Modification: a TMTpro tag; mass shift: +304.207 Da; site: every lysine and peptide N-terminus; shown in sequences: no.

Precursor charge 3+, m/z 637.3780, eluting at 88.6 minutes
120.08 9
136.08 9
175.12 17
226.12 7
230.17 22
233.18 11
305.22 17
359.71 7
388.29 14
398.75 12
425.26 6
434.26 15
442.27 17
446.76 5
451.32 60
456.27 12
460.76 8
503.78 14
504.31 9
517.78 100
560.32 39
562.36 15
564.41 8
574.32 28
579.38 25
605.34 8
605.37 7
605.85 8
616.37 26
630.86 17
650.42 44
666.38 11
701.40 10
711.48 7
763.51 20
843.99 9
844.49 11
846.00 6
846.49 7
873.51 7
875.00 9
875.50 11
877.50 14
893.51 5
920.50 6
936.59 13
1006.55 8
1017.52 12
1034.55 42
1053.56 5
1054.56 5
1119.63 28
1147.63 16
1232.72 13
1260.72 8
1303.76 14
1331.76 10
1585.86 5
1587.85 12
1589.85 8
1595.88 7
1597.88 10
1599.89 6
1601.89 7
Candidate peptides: {"RQEMANILAQK": "99%"}
Elemental formula: C70[13C]14H146N20[15N]4O23S; Error: +3.0 ppm; Backbone bonds with an ion: 7 of 10; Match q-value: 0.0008; Organism: Mus musculus; Order not shown by the fragments: R1-E3, M4-A5
Ions assigned: 305.22 tag ion, 359.71 b3++, 451.32 y1, 460.76 b5++, 517.78 b6++, 562.36 y2-NH3, 574.32 b7++, 579.38 y2, 630.86 b8++, 650.42 y3, 666.38 b9++, 701.40 b3-NH3, 763.51 y4, 920.50 b5, 1006.55 a6, 1017.52 b6-NH3, 1034.55 b6, 1119.63 a7, 1147.63 b7, 1232.72 a8, 1260.72 b8, 1303.76 y9-H2O, 1331.76 b9

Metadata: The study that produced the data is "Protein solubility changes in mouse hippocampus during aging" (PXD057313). Source organism: Mus musculus. The sample: run type: fraction series; material: hippocampus; fraction: 9. Enzyme: trypsin. Note that the data were acquired on Orbitrap Exploris 480 with HCD fragmentation.